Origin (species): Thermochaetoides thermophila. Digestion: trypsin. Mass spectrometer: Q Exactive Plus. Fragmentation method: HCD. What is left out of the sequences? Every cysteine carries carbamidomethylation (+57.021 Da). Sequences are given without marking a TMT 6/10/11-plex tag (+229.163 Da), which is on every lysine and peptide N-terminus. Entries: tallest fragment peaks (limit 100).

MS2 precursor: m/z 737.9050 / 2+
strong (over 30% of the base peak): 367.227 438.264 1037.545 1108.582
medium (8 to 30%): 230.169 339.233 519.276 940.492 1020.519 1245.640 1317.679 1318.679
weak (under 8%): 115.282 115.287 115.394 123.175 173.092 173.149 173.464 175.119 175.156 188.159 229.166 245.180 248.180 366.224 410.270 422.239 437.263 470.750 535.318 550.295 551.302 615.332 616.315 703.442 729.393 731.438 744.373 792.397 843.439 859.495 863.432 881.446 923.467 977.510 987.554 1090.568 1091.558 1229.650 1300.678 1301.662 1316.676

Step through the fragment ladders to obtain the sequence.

The precursor ion at m/z 737.9050 carries charge 2+, so its neutral mass is 1473.795 Da.

From a start of water plus a proton (19.018), the y ions read from the C-terminal end:
y1 175.119: +156.101 = R
y 616.315: +441.196 = a gap of unknown composition
y 744.373: +128.058 = Q
y 843.439: +99.066 = V
y 940.492: +97.053 = P
y 1037.545: +97.053 = P
y 1108.582: +71.037 = A
Subtracting the last y ion from MH+: 366.22 = H with the terminal +229.16

For the b series, read from the N-terminus and start from a proton (1.007):
b1 367.227: +366.220 = H with the terminal +229.16
b2 438.264: +71.037 = A
b3 535.318: +97.054 = P
b5 731.438: +196.120 = a gap (could be P + V, in either order)
b6 859.495: +128.057 = Q
b7 987.554: +128.059 = Q
b9 1229.650: +242.096 = a gap (could be N + Q, in either order)
The gap from the last b ion to the whole peptide (MH+, less water) is 227.14, which corresponds to a gap (could be A + R, or L/I + N, or Q + V, in either order)

Across the two ladders, b 1229.650 to the complement of y 175.119: 71.04 = A

What the steps support is HAPPVQQ[242.096 Da]AR; they leave the rest open.

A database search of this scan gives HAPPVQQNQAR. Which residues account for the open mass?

The gap of 242.096 is NQ, calculated 242.102.
Total: 1473.800 Da calculated, 1473.795 Da from the precursor.

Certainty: very high
Ions assigned:
175.119: y1
230.169: cleaved tag
339.233: a1
366.224: b5++
367.227: b1
410.270: a2
422.239: int. PPVQ
438.264: b2
470.750: y8++
519.276: y9++
535.318: b3
550.295: int. PPVQQ
551.302: b8++
615.332: b9++
616.315: y5
703.442: a5
729.393: precursor-NH3++
731.438: b5
744.373: y6
843.439: y7
859.495: b6
923.467: y8-NH3
940.492: y8
987.554: b7
1020.519: y9-NH3
1037.545: y9
1091.558: y10-NH3
1108.582: y10
1229.650: b9